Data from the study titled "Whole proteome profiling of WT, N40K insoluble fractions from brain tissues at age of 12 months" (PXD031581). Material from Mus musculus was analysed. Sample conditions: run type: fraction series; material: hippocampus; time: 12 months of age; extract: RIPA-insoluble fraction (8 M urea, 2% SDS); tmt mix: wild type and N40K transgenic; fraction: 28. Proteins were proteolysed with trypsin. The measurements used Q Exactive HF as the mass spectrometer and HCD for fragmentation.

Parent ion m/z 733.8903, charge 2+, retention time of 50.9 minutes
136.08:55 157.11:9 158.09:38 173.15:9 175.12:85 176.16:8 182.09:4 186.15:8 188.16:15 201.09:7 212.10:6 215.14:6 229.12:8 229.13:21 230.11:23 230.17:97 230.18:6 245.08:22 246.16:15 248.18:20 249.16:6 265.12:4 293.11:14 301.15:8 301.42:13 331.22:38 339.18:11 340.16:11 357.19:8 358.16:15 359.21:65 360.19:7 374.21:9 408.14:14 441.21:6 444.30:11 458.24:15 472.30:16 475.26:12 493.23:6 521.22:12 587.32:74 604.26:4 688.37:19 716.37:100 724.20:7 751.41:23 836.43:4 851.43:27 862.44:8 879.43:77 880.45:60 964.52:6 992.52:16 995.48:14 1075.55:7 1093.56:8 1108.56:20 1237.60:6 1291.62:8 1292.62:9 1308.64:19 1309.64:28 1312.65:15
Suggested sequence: [+229.1629]-EIDEYITQAR
Est. probability: 0.99
Mods: a TMT 6/10/11-plex tag on the N-terminus; Share of listed intensity explained: 82%; Bond coverage: 9 of 9; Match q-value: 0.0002; Protein's organism: Mus musculus; Neutral mass: 1465.766 Da
Peak annotations:
716.37: b4
230.17: whole tag
175.12: y1
879.43: b5
587.32: b3
359.21: b1
880.45: y7
136.08: Imm-Y
158.09: y1-NH3
331.22: a1
851.43: a5
751.41: y6
230.11: internal TQ
245.08: internal DE
229.13: y2-NH3
1108.56: y9
688.37: a4
472.30: b2
992.52: b6
358.16: internal IDE
246.16: y2
458.24: y4-NH3
408.14: internal DEY
995.48: y8
293.11: internal EY
475.26: y4
521.22: internal IDEY
444.30: a2
374.21: y3
157.11: y1-H2O
862.44: y7-H2O
1093.56: b7
229.12: internal ID
301.15: internal TQA
357.19: y3-NH3
1075.55: b7-H2O
964.52: a6
212.10: internal TQ-H2O
215.14: internal IT
265.12: internal EY-CO